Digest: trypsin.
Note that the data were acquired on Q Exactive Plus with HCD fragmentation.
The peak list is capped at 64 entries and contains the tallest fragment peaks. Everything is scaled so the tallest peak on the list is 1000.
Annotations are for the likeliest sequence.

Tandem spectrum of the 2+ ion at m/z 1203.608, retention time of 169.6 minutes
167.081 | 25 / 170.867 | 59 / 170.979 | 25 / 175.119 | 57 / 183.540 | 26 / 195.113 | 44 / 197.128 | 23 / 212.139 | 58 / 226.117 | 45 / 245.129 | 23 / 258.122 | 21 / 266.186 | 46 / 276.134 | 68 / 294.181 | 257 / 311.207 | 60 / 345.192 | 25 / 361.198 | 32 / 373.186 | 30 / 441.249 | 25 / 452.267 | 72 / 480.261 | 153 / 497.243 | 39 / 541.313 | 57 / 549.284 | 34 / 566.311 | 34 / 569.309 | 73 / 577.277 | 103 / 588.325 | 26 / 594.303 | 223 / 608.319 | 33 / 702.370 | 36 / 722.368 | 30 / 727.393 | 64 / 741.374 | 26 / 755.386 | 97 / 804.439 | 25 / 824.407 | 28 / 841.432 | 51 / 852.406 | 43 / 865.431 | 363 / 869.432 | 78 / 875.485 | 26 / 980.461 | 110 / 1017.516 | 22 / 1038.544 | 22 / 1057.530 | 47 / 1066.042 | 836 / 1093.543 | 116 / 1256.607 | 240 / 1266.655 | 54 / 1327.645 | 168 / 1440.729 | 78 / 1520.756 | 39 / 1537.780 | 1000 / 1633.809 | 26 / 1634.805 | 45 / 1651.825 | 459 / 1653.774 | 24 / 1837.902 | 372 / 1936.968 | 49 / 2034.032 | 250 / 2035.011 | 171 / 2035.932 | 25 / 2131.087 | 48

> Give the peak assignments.
y1 +R	175.119
y2 +W	361.198
y4 +NL	588.325
y5 +N	702.370
y6 +Y	865.431
y7 +D	980.461
y8 +L	1093.543
y9 +Y	1256.607
y10 +A	1327.645
y11 +L	1440.729
y12 +P	1537.780
y13 +N	1651.825
y14 +W	1837.902
y15 +V	1936.968
y16 +P	2034.032
y16++	1017.516
y17 +P	2131.087
y17++	1066.042
b3 +GAF	276.134
b4 +P	373.186
b6 +PV	569.309
b7 +W	755.386
b8 +N	869.432
y12-NH3	1520.756
y13-H2O	1633.809
y13-NH3	1634.805
y17-NH3++	1057.530
b3-H2O	258.122
b8-NH3	852.406
a4	345.192
a6	541.313
a7	727.393
a8	841.432
internal PP	195.113
internal PV	197.128
internal FP	245.129
internal PPV	294.181
internal FPPV	441.249
internal PPVW	480.261
internal PPVWN	594.303

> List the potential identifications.
GAFPPVWNPLAYLDYNNLWR
Conf.: 99%

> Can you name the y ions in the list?
y1, y2, y4, y5, y6, y7, y8, y9, y10, y11, y12, y13, y14, y15, y16 and y17.

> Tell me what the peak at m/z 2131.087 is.
m/z 2131.087 is labelled y17, which refers to the last 17 residues (PPVWNPLAYLDYNNLWR), charge 1+.

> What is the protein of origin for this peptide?
Amine oxidase [flavin-containing] A (Maoa, Q64133), residues 110 to 129.